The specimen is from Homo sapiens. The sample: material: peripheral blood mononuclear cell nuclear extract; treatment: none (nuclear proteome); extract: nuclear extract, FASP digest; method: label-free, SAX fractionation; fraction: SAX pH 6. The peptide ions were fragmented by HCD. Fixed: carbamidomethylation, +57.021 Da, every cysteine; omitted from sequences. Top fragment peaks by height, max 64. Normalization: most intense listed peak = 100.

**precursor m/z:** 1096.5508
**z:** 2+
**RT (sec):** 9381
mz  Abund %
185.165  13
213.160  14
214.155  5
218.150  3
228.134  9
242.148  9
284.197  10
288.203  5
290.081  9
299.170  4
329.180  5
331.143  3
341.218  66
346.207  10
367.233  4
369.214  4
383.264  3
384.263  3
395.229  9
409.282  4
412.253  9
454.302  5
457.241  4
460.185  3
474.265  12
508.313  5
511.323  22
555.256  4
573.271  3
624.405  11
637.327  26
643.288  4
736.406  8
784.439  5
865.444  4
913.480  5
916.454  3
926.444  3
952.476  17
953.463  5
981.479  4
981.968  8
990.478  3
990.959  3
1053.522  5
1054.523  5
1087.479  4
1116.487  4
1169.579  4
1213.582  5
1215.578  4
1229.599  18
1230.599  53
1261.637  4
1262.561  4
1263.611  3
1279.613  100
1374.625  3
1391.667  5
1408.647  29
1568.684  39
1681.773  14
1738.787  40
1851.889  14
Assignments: 218.150: y2; 346.207: y3; 474.265: y4; 637.327: y5; 736.406: y6; 865.444: y7; 952.476: y8; 1053.522: y9; 1279.613: y11; 1408.647: y12; 1568.684: y13; 1681.773: y14; 1738.787: y15; 1851.889: y16; 926.444: y16^2+; 990.478: y17^2+; 213.160: b2; 341.218: b3; 454.302: b4; 511.323: b5; 624.405: b6; 784.439: b7; 913.480: b8; 329.180: y3-NH3; 457.241: y4-NH3; 981.479: y17-H2O^2+; 981.968: y17-NH3^2+; 185.165: a2; 214.155: int QL-CO; 228.134: int VQ; 242.148: int QL; 284.197: int LGL; 290.081: int CE; 299.170: int QLG; 331.143: int GLC; 412.253: int QLGL; 460.185: int GLCE; 643.288: int PETSEV; 1054.523: y9 13C
Leading candidate: IVQLGLCEPETSEVYQQAK
P(correct): 0.99
Mods: only the fixed ones; Mass error: +1.8 ppm; Bonds covered: 15 of 18; Protein match: Apoptotic protease-activating factor 1 (APAF1, O14727); Position in protein: 563-581; Protein's organism: Homo sapiens; Stretches of unproven order: I1-V2, P9-E10, A18-K19